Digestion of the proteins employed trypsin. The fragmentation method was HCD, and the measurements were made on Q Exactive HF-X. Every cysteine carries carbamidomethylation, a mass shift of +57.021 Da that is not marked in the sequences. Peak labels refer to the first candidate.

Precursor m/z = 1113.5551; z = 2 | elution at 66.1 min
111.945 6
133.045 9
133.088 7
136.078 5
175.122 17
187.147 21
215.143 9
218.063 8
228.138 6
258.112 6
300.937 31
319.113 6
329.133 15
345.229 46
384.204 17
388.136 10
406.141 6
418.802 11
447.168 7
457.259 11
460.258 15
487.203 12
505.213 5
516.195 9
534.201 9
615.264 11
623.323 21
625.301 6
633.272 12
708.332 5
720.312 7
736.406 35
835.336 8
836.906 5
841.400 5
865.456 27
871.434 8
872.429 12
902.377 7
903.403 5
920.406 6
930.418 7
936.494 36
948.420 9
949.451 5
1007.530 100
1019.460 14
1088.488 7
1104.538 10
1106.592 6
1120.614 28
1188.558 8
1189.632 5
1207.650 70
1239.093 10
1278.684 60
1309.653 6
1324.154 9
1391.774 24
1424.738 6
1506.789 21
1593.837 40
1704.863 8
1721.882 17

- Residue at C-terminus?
  Arginine, i.e. R.

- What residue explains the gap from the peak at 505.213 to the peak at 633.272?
  That is a gap of 128.059, so it matches glutamine (Q) (residue mass 128.059).

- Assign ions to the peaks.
  175.12 = y1; 345.23 = y3; 460.26 = y4; 623.32 = y5; 736.41 = y6; 865.46 = y7; 936.49 = y8; 1007.53 = y9; 1120.61 = y10; 1207.65 = y11; 1278.68 = y12; 1391.77 = y13; 1506.79 = y14; 1593.84 = y15; 1721.88 = y16; 505.21 = b5; 633.27 = b6; 720.31 = b7; 835.34 = b8; 948.42 = b9; 1019.46 = b10; 1189.63 = y11-H2O; 1704.86 = y16-NH3; 329.13 = b3-H2O; 487.20 = b5-H2O; 615.26 = b6-H2O; 930.42 = b9-H2O; 1088.49 = b11-H2O; 1104.54 = parent-H2O^2+; 218.06 = CG internal; 319.11 = CGT internal; 406.14 = SCGT internal; 133.05 = immonium C(cam); 136.08 = immonium Y

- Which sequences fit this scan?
  * VSCGTQSDLASIAAELYDGLR (confidence 99%)